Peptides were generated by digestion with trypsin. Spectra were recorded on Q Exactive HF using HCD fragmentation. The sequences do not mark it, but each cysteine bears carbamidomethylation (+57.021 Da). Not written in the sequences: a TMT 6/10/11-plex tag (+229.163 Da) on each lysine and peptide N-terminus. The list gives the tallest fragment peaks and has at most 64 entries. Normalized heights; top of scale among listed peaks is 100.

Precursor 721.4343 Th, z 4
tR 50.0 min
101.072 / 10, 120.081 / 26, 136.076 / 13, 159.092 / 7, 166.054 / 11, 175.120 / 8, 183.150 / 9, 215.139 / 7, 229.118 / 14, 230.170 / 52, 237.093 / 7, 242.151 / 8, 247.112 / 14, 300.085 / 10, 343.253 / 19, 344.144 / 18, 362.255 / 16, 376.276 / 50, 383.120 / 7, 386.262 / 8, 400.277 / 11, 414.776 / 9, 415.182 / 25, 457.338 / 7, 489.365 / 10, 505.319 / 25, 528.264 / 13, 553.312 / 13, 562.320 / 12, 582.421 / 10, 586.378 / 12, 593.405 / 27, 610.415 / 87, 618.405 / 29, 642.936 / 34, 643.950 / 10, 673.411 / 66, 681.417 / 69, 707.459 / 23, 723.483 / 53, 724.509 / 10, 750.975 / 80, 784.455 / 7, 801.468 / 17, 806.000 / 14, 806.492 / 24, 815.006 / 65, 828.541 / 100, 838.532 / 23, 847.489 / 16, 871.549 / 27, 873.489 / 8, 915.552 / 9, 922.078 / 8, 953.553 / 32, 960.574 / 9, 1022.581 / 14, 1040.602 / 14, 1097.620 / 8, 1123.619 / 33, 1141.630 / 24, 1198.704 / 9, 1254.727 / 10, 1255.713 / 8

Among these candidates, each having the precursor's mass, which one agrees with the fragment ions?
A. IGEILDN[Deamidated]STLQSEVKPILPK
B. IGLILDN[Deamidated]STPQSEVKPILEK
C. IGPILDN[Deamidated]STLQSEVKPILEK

IGPILDN[Deamidated]STLQSEVKPILEK, candidate C.

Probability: 0.99
Identified fragments: immonium Q (101.072), int(TL) (215.139), int(LD) (229.118), whole tag (230.170), int(LQ) (242.151), b1 (343.253), int(LDN[Deamidated]) (344.144), y1 (376.276), b2 (400.277), y5^2 (414.776), int(VK) (457.338), y2 (505.319), a4 (582.421), int(EVK) (586.378), y6^2 (593.405), b4 (610.415), y3 (618.405), y7^2 (642.936), int(SEVK) (673.411), y8^2 (707.459), y9^2 (750.975), y10-H2O^2 (806.000), y10-NH3^2 (806.492), y10^2 (815.006), y5 (828.541), b6 (838.532), y19^3 (847.489), y11^2 (871.549), y12^2 (922.078), b7 (953.553), b8-H2O (1022.581), b9-H2O (1123.619), b9 (1141.630), b10 (1254.727)